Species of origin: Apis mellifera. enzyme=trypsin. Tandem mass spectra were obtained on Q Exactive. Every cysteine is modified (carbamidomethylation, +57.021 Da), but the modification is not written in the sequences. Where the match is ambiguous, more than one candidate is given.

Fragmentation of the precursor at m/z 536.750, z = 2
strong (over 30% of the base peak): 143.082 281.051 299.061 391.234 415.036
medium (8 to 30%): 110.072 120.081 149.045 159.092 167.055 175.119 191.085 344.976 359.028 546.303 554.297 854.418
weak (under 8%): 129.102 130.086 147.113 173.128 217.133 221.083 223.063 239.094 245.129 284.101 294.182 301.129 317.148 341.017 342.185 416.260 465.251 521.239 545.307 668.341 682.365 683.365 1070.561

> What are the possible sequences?
- SMWNYPFK	99%

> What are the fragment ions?
Imm-F: 120.081
y1-H2O: 129.102
y1-NH3: 130.086
y1: 147.113
Imm-W: 159.092
a2: 191.085
y2: 294.182
y3: 391.234
y4: 554.297
y5: 668.341
y6: 854.418

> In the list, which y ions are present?
y1, y2, y3, y4, y5 and y6.

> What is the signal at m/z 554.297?
mz=554.297; ion=y4; description=the last 4 residues (YPFK), charge 1+

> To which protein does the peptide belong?
glucose-6-phosphate 1-epimerase (727456, A0A7M7GFB9), residues 108 to 115.

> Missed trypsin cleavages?
None present.